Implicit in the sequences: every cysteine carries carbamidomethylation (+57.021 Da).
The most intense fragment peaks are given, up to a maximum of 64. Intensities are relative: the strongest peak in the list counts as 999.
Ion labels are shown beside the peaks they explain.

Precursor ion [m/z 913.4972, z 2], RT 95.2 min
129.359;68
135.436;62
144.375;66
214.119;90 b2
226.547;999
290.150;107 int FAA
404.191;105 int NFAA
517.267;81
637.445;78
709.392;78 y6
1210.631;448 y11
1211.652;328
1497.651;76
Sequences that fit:
1) VNFAALPVTFGANLYTK (confidence 60%)

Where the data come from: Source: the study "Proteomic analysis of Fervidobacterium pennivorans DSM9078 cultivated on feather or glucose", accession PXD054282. Organism of origin: Fervidobacterium pennivorans DSM 9078. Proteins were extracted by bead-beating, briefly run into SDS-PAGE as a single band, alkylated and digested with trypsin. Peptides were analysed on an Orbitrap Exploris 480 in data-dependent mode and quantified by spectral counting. Sample conditions: strain: DSM 9078; genome: CP003260. Enzymatic digestion was performed using trypsin. The instrument in this experiment was Orbitrap Exploris 480.